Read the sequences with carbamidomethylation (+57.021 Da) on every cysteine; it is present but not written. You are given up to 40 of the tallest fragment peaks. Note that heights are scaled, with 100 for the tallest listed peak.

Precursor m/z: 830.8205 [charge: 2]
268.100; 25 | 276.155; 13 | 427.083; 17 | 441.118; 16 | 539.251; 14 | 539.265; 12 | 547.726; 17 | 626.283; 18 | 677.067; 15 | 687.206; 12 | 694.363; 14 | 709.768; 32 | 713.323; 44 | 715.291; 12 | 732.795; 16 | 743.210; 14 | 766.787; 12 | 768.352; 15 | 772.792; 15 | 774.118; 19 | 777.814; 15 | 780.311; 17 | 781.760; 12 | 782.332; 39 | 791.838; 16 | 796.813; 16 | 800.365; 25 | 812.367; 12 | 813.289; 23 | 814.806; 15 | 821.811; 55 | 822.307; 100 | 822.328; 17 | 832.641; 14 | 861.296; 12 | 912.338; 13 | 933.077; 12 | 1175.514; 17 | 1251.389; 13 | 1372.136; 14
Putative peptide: QGGY[Phospho]GGSSSSSSYGSGR
Probability correct: 25%
Alternative assignments: QGGYGGSSS[Phospho]SSSYGSGR (25%); QGGYGGSS[Phospho]SSSSYGSGR (20%); QGGYGGS[Phospho]SSSSSYGSGR (20%)
The site of the modification is ambiguous.
Identified fragments for the first candidate: 822.307 prec-NH3++, 821.811 prec-H2O++, 713.323 y7, 782.332 y8-H2O, 709.768 y14++, 800.365 y8, 626.283 y6, 1175.514 y13, 539.251 y5, 687.206 b7, 766.787 y16++

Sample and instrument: Sampled organism(s): Homo sapiens. Experimental condition: strain: HEK293T; material: cell lysate; extract: TiO2 phosphopeptide enrichment. Digestion: trypsin.